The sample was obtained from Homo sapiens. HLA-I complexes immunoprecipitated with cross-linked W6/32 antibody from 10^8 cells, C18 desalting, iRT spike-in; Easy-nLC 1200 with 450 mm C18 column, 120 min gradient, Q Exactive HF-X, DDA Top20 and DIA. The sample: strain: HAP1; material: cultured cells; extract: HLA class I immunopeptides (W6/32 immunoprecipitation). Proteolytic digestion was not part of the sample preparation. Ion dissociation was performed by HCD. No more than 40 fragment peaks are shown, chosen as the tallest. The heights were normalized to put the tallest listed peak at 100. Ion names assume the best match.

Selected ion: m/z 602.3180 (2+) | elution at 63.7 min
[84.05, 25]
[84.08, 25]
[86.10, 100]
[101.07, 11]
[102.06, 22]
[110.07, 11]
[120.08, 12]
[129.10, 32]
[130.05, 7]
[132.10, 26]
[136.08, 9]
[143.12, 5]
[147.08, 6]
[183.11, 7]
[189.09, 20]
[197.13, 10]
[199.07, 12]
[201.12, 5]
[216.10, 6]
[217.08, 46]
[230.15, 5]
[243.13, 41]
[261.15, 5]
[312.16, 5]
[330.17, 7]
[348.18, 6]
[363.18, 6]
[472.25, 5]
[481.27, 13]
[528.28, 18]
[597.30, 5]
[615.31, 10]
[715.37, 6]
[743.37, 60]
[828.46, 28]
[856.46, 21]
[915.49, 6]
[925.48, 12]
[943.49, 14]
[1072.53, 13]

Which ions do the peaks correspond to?
y1 (132.10); y2 (261.15); y3 (348.18); b4 (528.28); b5 (615.31); b6 (743.37); b7 (856.46); b8 (943.49); b8²⁺ (472.25); b9 (1072.53); y2-H2O (243.13); y3-H2O (330.17); b5-H2O (597.30); b6-H2O²⁺ (363.18); b8-H2O (925.48); a6 (715.37); a7 (828.46); a8 (915.49); IS-H2O internal (183.11); ES-CO internal (189.09); ES-H2O internal (199.07); IS internal (201.12); SQ internal (216.10); ES internal (217.08); imm(E-H2O) (84.05); imm(L/I) (86.10); imm(Q) (101.07); imm(E) (102.06)

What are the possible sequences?
RELESQISEL (99%)

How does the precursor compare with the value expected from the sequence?
Taking 602.3144 as the calculated m/z, the error equals +5.9 ppm.

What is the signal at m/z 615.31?
m/z 615.31 is b5: the first 5 residues (RELES), charge 1+.